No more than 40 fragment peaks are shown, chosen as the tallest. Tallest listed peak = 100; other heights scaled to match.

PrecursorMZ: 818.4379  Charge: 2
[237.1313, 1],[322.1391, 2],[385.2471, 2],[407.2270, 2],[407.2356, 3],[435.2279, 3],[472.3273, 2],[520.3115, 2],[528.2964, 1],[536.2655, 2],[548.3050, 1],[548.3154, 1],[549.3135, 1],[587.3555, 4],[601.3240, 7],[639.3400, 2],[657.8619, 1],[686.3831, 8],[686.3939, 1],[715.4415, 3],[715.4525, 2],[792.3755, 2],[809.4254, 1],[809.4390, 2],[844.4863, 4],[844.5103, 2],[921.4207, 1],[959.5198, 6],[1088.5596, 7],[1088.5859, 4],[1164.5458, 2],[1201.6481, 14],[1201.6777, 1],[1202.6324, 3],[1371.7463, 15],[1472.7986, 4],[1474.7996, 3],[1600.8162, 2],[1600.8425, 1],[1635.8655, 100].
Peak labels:
y4	472.3273
y5 +D	587.3555
y6 +K	715.4415
y7 +E	844.4863
y8 +D	959.5198
y9 +E	1088.5596
y10 +L	1201.6481
y10 2+	601.3240
y11 2+ +I	657.8619
y12 +G	1371.7463
y12 2+	686.3831
y13 +T	1472.7986
b3 +YTG	322.1391
b4 +I	435.2279
b5 +L	548.3050
b7 +ED	792.3755
b8 +E	921.4207
b10 +KD	1164.5458
y9-NH3 2+	536.2655
a4	407.2270
a5	520.3115
prec-H2O 2+	809.4254
prec	1635.8655
internal TGIL	385.2471
Hits:
1) YTGILEDEKDIAIR 0.99
Modifications: none
Chemical formula: C72H118N18O25
Share of listed intensity explained: 86%
Protein: Alanine--tRNA ligase (alaS, A0A3M7TJX7)
Protein positions: 273-286
Precursor neutral mass: 1634.861 Da
Stretches of unproven order: I11-R14

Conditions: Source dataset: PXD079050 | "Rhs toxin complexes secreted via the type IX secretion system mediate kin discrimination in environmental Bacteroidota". The sample was sourced from Chryseobacterium nematophagum. Sample conditions: material: culture supernatant (secreted proteins); genotype: wild type; time: overnight culture; extract: TCA precipitation. Digestion of the proteins employed trypsin. The data come from timsTOF HT.